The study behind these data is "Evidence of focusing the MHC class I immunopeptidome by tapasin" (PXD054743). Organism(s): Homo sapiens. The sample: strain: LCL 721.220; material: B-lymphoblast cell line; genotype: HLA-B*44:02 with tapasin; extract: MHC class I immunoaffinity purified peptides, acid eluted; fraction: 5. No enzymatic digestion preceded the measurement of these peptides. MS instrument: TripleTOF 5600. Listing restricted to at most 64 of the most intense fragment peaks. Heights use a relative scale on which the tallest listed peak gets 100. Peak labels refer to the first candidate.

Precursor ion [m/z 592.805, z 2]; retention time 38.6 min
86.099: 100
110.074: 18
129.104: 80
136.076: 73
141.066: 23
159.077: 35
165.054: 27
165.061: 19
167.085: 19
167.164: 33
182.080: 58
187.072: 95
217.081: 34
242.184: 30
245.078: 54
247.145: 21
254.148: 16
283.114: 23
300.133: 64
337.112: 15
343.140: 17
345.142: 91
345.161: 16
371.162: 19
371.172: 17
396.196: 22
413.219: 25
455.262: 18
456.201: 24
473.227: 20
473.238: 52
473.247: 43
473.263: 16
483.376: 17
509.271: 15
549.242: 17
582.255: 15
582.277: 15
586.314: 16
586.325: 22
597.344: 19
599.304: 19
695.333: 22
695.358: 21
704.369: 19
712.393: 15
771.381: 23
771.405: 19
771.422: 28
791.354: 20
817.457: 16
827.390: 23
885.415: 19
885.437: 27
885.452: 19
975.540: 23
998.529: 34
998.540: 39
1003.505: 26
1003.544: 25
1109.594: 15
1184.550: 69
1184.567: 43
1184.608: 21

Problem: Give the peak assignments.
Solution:
- y1+, 182.08
- y2+, 345.14
- y3+, 473.24
- y4+, 586.33
- y6+, 771.41
- y7+, 885.45
- y8+, 998.53
- b2+, 187.07
- b9+, 1003.51
- b6-NH3+, 582.26
- b7-NH3+, 695.33
- a2+, 159.08
- L/I immonium, 86.10
- Y immonium, 136.08

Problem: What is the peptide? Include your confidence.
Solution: GELNGQLKYY
Assignment confidence: 99%

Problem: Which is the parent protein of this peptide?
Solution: Sodium channel and clathrin linker 1 (SCLT1, Q96NL6), residues 68 to 77.

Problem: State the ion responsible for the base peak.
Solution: The ion L/I immonium accounts for m/z 86.099: the immonium ion of leucine or isoleucine.

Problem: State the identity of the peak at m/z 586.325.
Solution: m/z 586.325 represents y4+, namely the last 4 residues (LKYY), charge 1+.

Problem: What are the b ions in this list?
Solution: b2 and b9.